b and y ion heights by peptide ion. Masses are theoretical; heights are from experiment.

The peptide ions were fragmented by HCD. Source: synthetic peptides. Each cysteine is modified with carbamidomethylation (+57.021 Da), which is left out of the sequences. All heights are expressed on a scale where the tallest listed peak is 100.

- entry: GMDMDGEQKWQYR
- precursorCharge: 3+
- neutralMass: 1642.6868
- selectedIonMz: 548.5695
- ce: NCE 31
ProductMz|I(rel) [%]|Ion
175.119|7|y1
189.069|17|b2
304.096|12|b3
338.182|7|y2
390.711|1|y5 2+
454.741|2|y6 2+
466.241|12|y3
519.262|2|y7 2+
547.773|33|y8 2+
605.286|29|y9 2+
652.320|24|y4
670.806|30|y10 2+
728.320|100|y11 2+
780.415|10|y5
908.474|8|y6
1037.516|1|y7
1094.538|3|y8
1209.565|4|y9
//

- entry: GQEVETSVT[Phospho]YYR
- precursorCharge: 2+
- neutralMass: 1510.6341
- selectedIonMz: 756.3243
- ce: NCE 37
ProductMz|I(rel) [%]|Ion
175.119|53|y1
186.087|100|b2
315.130|65|b3
338.182|8|y2
501.246|26|y3
969.408|6|y7
1098.450|9|y8
//

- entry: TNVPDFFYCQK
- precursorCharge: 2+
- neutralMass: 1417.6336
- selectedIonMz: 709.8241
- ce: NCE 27
ProductMz|I(rel) [%]|Ion
147.113|1|y1
216.098|98|b2
275.171|1|y2
315.166|21|b3
435.202|6|y3
552.745|23|y8 2+
598.265|5|y4
602.279|8|y9 2+
745.334|5|y5
892.402|8|y6
1007.429|7|y7
1104.482|100|y8
1203.550|6|y9
//